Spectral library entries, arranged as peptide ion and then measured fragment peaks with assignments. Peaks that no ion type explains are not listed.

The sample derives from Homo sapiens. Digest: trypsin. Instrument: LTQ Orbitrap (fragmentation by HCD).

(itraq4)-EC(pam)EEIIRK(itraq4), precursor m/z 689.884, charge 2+
145.109 43 cleaved tag
246.156 16 a1
274.151 21 b1
291.215 100 y1
447.315 26 y2
448.198 18 b2
553.311 16 y7²⁺
577.238 19 b3
673.483 17 y4
680.877 18 p-H2O²⁺
706.282 22 b4
Est. probability: 90%

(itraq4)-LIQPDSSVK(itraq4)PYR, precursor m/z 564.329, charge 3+
136.076 6 immonium Y
145.109 30 cleaved tag
158.092 5 y1-NH3
175.119 16 y1
230.198 4 a1
258.193 9 b1
371.278 5 b2
403.754 6 y5²⁺
418.207 4 y3-NH3
435.235 25 y3
447.270 7 y6²⁺
471.340 7 a3
481.781 7 y7-H2O²⁺
490.786 100 y7²⁺
499.336 33 b3
546.338 6 internal-SSVK(itraq4)
596.826 25 y9²⁺
628.877 4 b9²⁺
651.850 14 y10-H2O²⁺
652.344 24 y10-NH3²⁺
707.432 11 y4
711.416 12 b5
717.398 6 y11²⁺
758.415 4 internal-PDSSVK(itraq4)
Est. probability: 99%

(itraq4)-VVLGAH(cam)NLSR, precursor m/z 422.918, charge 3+
145.108 100 cleaved tag
158.092 17 y1-NH3
175.119 34 y1
342.183 18 y5²⁺
377.701 16 y6²⁺
389.738 22 b6²⁺
406.212 70 y7²⁺
417.244 15 p-NH3³⁺
446.759 17 b7²⁺
462.754 85 y8²⁺
489.273 18 y4
512.288 20 y9²⁺
811.417 23 y7
Est. probability: 90%

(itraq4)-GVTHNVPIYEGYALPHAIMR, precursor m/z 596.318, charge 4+
110.071 100 immonium H
136.076 72 immonium Y
175.119 10 y1
183.149 21 internal-PI-CO
202.135 37 b1
211.144 13 internal-PI
235.119 26 internal-PH
252.109 9 internal-HN
270.158 22 b4²⁺
273.207 24 a2
301.203 36 b2
306.157 7 y2
314.173 8 y5²⁺
327.180 50 b5²⁺
376.714 10 b6²⁺
384.239 82 b3-H2O
402.249 17 b3
419.243 16 y3
490.280 39 y4
511.314 21 a4
521.299 13 b4-H2O
539.309 22 b4
627.340 15 y5
653.351 37 b5
724.390 84 y6
752.419 23 b6
837.475 7 y7
Est. probability: 99%